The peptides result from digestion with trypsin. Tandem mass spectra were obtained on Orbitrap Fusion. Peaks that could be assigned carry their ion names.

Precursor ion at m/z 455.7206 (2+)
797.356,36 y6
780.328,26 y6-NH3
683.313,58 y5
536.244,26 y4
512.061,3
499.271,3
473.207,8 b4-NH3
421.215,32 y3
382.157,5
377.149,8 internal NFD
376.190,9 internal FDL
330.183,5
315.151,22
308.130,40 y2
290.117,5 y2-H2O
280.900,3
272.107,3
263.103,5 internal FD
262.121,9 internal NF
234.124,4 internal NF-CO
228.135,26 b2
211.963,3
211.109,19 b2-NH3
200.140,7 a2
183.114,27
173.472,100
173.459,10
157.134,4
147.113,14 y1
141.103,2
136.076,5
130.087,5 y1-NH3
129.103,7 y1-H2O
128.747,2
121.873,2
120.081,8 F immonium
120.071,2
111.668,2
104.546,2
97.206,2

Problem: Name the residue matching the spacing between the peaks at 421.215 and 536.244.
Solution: Peak-to-peak difference 115.029; matches aspartate (D), residue mass 115.027.

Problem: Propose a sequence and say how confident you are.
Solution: LNFDLC(cm)K, probability 99%

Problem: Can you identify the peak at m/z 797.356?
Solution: mz=797.356; ion=y6; description=the last 6 residues (NFDLCK), charge 1+